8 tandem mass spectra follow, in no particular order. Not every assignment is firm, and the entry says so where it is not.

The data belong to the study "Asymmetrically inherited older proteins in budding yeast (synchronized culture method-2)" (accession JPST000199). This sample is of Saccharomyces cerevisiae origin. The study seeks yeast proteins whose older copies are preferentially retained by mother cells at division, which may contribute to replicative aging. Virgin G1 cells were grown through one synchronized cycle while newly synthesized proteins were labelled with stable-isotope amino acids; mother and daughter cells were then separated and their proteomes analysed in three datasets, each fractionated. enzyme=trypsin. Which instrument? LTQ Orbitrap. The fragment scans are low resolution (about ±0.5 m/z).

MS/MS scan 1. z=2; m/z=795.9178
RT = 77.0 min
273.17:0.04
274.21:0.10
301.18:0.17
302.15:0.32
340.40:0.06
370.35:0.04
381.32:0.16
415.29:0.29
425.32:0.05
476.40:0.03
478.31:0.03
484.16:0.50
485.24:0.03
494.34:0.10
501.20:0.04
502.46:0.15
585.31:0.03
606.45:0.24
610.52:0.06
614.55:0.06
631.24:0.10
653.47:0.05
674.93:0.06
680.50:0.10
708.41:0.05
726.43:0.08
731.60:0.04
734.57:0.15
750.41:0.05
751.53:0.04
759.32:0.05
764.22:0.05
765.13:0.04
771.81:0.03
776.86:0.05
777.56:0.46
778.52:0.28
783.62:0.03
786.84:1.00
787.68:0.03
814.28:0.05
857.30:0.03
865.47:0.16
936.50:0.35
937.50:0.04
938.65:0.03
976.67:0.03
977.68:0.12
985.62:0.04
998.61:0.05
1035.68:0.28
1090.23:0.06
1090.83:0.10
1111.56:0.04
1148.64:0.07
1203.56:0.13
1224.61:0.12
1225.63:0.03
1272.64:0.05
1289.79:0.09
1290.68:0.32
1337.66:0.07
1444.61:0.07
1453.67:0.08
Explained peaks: 585.31 y(5), 977.68 y(8), 1090.83 y(9), 1203.56 y(10), 1290.68 y(11), 1453.67 y(12), 301.18 b(2), 501.20 b(4), 614.55 b(5), 777.56 b(6), 1272.64 y(11)-H2O, 370.35 b(3)-H2O, 759.32 b(6)-H2O, 273.17 a(2), 786.84 prec-H2O++, 778.52 b(6) isotope
Peptide call: HYSIIYNDVLGYK[Label:13C(6)]
How sure: confident, 99%

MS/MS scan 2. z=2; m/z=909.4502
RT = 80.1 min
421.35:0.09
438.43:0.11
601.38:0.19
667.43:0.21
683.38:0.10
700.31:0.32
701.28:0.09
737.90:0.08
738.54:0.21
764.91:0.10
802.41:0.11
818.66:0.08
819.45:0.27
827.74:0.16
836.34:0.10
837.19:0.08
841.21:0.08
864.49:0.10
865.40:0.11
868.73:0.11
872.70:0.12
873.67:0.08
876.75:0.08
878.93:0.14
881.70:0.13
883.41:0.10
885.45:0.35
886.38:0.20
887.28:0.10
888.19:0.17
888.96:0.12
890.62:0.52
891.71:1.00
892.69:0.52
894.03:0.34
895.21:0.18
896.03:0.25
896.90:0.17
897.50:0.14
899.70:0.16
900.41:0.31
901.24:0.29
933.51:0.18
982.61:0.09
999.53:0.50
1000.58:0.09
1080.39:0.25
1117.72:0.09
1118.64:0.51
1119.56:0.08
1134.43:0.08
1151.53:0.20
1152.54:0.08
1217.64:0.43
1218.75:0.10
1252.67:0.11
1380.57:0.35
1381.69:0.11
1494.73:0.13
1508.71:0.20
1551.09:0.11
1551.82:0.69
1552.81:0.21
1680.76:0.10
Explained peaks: 891.71 y(7), 1118.64 y(9), 1217.64 y(10), 1380.57 y(11), 1494.73 y(12), 1551.82 y(13), 1680.76 y(14), 841.21 y(14)++, 601.38 b(5), 700.31 b(6), 683.38 b(6)-NH3, 900.41 prec-H2O++, 701.28 b(6) isotope, 892.69 y(7) isotope, 1119.56 y(9) isotope, 1218.75 y(10) isotope, 1381.69 y(11) isotope, 1552.81 y(13) isotope
Peptide call: HEGNYVLNFATQQYK[Label:13C(6)]
How sure: confident, 99%

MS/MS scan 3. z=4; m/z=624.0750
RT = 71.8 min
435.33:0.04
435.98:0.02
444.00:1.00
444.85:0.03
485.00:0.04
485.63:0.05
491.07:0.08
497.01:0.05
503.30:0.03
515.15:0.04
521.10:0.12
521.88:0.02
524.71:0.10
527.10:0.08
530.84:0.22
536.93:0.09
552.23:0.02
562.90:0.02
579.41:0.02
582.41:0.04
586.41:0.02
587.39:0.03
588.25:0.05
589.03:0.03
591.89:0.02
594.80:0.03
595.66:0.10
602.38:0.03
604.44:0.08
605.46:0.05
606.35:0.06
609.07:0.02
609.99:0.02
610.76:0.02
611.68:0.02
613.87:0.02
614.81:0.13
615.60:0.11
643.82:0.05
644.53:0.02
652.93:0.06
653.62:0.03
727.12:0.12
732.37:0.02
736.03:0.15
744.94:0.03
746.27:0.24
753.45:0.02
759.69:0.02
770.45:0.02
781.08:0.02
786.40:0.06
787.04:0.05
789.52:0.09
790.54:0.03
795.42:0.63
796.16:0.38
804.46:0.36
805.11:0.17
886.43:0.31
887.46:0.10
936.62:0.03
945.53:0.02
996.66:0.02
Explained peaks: none made
Peptide call: unidentified

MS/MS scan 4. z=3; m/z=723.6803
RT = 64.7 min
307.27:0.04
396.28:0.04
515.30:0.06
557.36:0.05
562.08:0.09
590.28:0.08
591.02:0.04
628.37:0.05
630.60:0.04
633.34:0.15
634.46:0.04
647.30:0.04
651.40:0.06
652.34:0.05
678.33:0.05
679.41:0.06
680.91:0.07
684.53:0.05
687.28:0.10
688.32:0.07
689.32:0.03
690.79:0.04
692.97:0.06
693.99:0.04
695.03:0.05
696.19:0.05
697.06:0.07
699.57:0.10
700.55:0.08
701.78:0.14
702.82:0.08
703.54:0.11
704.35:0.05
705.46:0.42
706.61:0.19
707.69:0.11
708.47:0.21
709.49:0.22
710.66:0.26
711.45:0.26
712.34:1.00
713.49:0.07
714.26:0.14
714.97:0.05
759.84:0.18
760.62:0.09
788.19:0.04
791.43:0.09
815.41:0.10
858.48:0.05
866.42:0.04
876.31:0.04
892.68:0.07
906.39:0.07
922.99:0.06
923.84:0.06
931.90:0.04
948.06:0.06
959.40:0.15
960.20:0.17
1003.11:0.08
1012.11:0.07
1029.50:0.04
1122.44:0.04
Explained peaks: 1122.44 y(9), 562.08 y(9)++, 590.28 y(10)++, 647.30 y(11)++, 892.68 y(15)++, 651.40 b(5), 876.31 b(7), 687.28 b(12)++, 633.34 b(5)-H2O, 858.48 b(7)-H2O, 1029.50 b(9)-H2O
Peptide call: EQQHQPQNGPLDYAHIC[Carbamidomethyl]K[Label:13C(6)]
How sure: probable, 90%

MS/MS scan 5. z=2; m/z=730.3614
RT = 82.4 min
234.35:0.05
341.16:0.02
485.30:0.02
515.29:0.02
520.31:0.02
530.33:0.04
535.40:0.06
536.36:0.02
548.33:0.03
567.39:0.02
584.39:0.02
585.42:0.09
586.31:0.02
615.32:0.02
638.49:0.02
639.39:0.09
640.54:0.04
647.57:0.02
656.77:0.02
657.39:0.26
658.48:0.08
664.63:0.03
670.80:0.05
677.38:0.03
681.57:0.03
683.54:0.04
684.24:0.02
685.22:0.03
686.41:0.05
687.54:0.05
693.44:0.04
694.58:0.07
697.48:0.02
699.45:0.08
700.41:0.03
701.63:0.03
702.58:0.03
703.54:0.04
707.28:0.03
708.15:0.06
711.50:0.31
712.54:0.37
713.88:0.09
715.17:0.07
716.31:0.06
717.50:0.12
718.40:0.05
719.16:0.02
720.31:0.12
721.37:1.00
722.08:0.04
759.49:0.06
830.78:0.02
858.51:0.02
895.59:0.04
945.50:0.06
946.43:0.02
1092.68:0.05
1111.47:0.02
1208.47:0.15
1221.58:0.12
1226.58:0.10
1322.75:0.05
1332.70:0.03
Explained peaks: 615.32 y(5), 759.49 y(7), 858.51 y(8), 945.50 y(9), 1092.68 y(10), 1221.58 y(11), 1322.75 y(12), 515.29 b(4), 485.30 y(4)-NH3, 584.39 b(5)-H2O, 721.37 prec-H2O++, 946.43 y(9) isotope
Peptide call: HTEFSVGSLFDSK[Label:13C(6)]
How sure: confident, 99%

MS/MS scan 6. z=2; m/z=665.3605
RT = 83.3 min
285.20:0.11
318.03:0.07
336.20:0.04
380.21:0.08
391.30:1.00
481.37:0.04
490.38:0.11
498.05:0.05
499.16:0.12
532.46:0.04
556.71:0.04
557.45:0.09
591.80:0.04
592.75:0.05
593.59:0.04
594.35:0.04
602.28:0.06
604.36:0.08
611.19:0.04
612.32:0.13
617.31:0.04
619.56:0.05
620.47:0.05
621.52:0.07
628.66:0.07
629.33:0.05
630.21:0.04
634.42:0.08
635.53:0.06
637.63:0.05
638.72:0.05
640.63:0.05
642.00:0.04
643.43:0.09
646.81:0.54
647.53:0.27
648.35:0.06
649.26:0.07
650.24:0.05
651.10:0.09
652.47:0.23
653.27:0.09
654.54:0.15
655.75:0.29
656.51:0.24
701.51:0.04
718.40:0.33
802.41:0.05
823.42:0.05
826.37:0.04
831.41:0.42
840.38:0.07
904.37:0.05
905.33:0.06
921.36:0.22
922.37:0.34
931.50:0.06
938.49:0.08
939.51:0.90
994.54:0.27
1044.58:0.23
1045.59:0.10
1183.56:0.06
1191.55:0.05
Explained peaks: 602.28 y(5), 701.51 y(6), 802.41 y(7), 931.50 y(8), 1044.58 y(9), 1191.55 y(10), 285.20 b(2), 826.37 b(7), 380.21 b(3)-H2O, 499.16 a(4), 655.75 prec-H2O++, 1045.59 y(9) isotope
Peptide call: HFLETVVENLK via the M+1 peak
How sure: probable, 85%

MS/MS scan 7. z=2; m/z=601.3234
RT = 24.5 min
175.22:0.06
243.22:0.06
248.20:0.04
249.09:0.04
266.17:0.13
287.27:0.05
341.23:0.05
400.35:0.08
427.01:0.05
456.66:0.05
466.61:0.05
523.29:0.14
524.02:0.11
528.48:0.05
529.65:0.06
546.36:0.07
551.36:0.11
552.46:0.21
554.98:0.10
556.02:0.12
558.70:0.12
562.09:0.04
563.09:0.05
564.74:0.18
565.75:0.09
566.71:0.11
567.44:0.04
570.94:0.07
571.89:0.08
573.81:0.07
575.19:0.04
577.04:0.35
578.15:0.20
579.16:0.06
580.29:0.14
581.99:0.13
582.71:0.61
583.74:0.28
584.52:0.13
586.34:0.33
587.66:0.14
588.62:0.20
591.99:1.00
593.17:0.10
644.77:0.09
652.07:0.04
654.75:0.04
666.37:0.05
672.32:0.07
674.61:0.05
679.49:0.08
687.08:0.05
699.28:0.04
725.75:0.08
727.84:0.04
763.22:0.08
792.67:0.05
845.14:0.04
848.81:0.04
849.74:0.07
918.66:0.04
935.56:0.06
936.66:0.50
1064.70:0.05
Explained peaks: 679.49 y(6), 792.67 y(7), 936.66 y(9), 1064.70 y(10), 266.17 b(2), 523.29 b(5), 580.29 b(6), 918.66 y(9)-H2O, 524.02 y(10)-H2O++, 248.20 b(2)-H2O, 249.09 b(2)-NH3, 591.99 prec-H2O++
Peptide call: HQSGIGQEALR[Label:13C(6)]
How sure: confident, 99%

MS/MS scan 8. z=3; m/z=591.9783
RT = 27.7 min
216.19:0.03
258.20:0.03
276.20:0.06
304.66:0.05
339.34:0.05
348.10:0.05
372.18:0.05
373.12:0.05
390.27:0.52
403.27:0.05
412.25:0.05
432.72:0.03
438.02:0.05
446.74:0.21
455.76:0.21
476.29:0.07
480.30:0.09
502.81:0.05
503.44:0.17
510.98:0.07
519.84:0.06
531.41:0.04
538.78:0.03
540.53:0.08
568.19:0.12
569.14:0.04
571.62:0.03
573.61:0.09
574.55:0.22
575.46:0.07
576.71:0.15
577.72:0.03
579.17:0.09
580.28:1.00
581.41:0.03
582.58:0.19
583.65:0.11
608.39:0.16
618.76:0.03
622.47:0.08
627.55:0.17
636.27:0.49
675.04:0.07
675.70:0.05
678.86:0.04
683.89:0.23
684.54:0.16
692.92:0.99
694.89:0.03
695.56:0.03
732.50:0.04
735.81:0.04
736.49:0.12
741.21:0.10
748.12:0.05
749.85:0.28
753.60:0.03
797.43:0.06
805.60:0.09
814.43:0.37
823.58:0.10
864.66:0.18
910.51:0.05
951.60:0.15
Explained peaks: 622.47 y(5), 736.49 y(6), 864.66 y(7), 951.60 y(8), 476.29 y(8)++, 540.53 y(9)++, 480.30 b(5), 608.39 b(6), 695.56 b(7), 823.58 b(8), 412.25 b(8)++, 910.51 b(9), 455.76 b(9)++, 519.84 b(10)++, 576.71 b(11)++, 446.74 b(9)-H2O++
Peptide call: HISAAQSQSQNLINEK[Label:13C(6)]
How sure: probable, 90%